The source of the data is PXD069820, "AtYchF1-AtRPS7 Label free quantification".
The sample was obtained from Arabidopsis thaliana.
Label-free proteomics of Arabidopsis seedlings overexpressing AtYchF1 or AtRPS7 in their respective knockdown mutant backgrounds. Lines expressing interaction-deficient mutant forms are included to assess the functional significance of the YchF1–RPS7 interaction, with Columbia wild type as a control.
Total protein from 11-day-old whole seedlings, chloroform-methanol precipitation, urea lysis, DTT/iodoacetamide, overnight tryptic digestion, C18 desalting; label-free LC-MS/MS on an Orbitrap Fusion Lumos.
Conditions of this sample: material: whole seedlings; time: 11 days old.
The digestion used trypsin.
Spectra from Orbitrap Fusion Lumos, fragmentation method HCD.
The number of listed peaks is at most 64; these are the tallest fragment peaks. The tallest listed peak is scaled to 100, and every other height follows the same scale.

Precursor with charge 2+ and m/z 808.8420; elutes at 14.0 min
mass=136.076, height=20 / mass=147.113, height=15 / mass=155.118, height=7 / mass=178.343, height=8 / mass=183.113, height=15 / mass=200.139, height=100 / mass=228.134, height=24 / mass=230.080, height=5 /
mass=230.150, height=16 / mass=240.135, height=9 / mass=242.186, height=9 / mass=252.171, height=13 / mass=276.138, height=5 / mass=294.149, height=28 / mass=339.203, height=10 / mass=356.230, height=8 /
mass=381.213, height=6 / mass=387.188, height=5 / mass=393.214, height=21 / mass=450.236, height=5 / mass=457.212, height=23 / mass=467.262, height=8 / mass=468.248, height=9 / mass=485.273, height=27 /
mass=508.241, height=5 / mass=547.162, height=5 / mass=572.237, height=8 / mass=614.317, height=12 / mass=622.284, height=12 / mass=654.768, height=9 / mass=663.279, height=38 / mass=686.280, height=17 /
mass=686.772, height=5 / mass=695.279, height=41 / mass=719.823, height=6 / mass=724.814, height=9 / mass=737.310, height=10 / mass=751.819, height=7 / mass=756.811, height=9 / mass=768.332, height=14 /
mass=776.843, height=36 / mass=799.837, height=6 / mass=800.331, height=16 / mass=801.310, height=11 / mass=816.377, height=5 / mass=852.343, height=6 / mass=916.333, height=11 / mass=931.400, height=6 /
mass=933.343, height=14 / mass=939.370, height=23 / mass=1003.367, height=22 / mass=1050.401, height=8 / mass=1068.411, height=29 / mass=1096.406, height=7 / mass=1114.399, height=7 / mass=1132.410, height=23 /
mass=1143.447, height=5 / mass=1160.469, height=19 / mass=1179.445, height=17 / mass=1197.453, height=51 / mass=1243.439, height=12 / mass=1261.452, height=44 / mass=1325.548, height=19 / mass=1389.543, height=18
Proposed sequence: NLKEESDDNDYM(+15.99)K
Assignment confidence: very high
Mods: oxidation on M12
Elemental formula: C65H101N17O29S
Mass error: +1.4 ppm
Cleavages seen: 12 of 12
Observed mass: 1615.669 Da
Residues the ladder does not order: none
What each peak is: 147.113 y1, 294.149 y2, 457.212 y3, 572.237 y4, 686.280 y5, 801.310 y6, 916.333 y7, 1003.367 y8, 1132.410 y9, 1261.452 y10, 1389.543 y11, 695.279 y11 2+, 751.819 y12 2+, 228.134 b2, 356.230 b3, 485.273 b4, 614.317 b5, 816.377 b7, 931.400 b8, 1160.469 b10, 230.150 y2-CH4SO, 276.138 y2-H2O, 393.214 y3-CH4SO, 508.241 y4-CH4SO, 622.284 y5-CH4SO, 737.310 y6-CH4SO, 939.370 y8-CH4SO, 1068.411 y9-CH4SO, 1114.399 y9-H2O, 1197.453 y10-CH4SO, 1243.439 y10-H2O, 1325.548 y11-CH4SO, 663.279 y11-CH4SO 2+, 686.772 y11-NH3 2+, 719.823 y12-CH4SO 2+, 339.203 b3-NH3, 467.262 b4-H2O, 468.248 b4-NH3, 1143.447 b10-NH3, 200.139 a2, 776.843 parent-CH4SO 2+, 799.837 parent-H2O 2+, 800.331 parent-NH3 2+, 242.186 internal LK, 387.188 internal KEE, 136.076 imm. Y